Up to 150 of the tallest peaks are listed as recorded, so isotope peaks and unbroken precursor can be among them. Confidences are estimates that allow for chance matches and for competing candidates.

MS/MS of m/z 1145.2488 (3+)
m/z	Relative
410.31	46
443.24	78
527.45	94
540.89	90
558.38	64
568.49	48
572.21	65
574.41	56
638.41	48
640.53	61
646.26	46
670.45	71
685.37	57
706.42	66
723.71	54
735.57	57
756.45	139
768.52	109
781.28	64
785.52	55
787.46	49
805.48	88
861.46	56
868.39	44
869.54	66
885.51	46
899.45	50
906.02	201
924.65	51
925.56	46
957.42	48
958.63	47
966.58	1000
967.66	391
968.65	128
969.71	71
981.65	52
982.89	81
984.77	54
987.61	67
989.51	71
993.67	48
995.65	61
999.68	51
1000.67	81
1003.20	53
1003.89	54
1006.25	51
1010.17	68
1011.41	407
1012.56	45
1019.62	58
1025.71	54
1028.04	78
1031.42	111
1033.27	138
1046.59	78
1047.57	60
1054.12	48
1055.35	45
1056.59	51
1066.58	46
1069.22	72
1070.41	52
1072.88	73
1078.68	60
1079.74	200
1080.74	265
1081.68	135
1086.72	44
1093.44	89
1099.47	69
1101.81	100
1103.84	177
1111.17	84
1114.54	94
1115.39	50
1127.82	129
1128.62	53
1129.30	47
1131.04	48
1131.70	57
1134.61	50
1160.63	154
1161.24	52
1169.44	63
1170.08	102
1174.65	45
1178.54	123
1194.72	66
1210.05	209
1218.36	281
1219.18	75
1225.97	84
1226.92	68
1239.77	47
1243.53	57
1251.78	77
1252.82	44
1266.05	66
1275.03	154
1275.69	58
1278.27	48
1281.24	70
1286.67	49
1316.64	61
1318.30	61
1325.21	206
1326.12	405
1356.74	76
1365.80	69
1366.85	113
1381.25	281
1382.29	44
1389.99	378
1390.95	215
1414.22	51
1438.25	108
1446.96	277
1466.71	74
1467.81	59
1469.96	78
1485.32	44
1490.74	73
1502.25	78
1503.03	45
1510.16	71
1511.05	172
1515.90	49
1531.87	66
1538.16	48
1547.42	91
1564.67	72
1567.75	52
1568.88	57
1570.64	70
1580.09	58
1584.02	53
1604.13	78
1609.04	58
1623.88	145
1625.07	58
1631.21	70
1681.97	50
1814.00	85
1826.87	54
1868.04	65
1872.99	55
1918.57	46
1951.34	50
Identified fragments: 443.24 is y3 +HMR; 685.37 is y5 +IE; 756.45 is y6 +A; 966.58 is y8 +PL; 1079.74 is y9 +I; 1194.72 is y10 +D; 1251.78 is y11 +G; 1365.80 is y12 +N; 1466.71 is y13 +T; 906.02 is y16++ +NET; 1011.41 is y18++ +PI; 1103.84 is y20++ +GK; 1160.63 is y21++ +N; 1218.36 is y22++ +D; 1275.03 is y23++ +L; 1325.21 is y24++ +T; 1389.99 is y25++ +E; 785.52 is b7; 999.68 is b9 +TL; 1114.54 is b10 +D; 1623.88 is b15; 1178.54 is b22++; 638.41 is b6-H2O; 967.66 is y8 isotope; 1115.39 is b10 isotope; 1252.82 is y11 isotope; 1467.81 is y13 isotope; 1625.07 is b15 isotope
Best hit: TELAQLETLDNGKPINETTNGDIPLAIEHMR (prob. 99%)
Modified residues: none
Molecular formula: C146H241N41O52S
Calculated mass: 3432.7195 Da
Backbone bonds with an ion: 17 of 30
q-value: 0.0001
Source protein: Putative aldehyde dehydrogenase DhaS (dhaS, O34660)
Residues: 99-129
Measured neutral mass: 3432.725 Da

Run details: The sample analysed here came from Bacillus subtilis subsp. subtilis str. 168. Sample conditions: strain: 168 trp+; material: cells; extract: trypsin digest; method: LTQ Orbitrap Elite, CID. Digestion protease: trypsin. Ions fragmented via CID. MS2 resolution: low (0.5 m/z tolerance).